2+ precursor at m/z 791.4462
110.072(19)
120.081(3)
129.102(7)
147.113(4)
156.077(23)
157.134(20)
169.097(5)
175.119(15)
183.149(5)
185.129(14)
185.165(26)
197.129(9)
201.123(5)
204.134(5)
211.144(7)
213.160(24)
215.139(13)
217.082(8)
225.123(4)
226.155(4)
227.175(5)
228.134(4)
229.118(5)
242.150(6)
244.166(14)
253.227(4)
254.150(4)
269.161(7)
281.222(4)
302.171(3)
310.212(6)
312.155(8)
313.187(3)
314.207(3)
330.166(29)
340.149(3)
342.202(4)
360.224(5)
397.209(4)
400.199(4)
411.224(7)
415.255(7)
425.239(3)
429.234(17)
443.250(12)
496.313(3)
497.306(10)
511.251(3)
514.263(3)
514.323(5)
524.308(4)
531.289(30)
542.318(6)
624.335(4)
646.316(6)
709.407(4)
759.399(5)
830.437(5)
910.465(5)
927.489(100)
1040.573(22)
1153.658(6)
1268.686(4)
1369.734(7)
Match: VLTDILPAIDNIER (confidence 99%)
Molecular formula: C70H120N18O23; Monoisotopic mass: 1580.8774 Da; Error: +0.3 ppm; Share of listed intensity explained: 74%; Bonds covered: 10 of 13; Source protein: Protein GrpE (grpE, P63191); Protein positions: 106-119; Species: Staphylococcus aureus; Neutral mass: 1580.878 Da
Peak identities:
int. AI-CO: 157.134
int. PA: 169.097
y1: 175.119
int. LP-CO: 183.149
int. AI: 185.129
a2: 185.165
int. LT-H2O: 197.129
int. DI-CO: 201.123
int. LP: 211.144
b2: 213.160
int. LT: 215.139
int. TD: 217.082
int. IL: 227.175
int. NI: 228.134
int. DI: 229.118
int. LTD-H2O: 312.155
b3: 314.207
int. LTD: 330.166
int. DIL: 342.202
int. PAID: 397.209
b4-H2O: 411.224
b4: 429.234
int. LTDI: 443.250
int. PAIDN: 511.251
y4-NH3: 514.263
a5: 514.323
b5-H2O: 524.308
y4: 531.289
b5: 542.318
int. PAIDNI: 624.335
y5: 646.316
y6: 759.399
y7: 830.437
y8-NH3: 910.465
y8: 927.489
y9: 1040.573
y10: 1153.658
y11: 1268.686
y12: 1369.734

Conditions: This one is from Staphylococcus aureus. Recorded for this sample: strain: SA191REV (sequence type 239); material: cells; medium: LB. Digestion was done with trypsin. Data were collected on Q Exactive HF.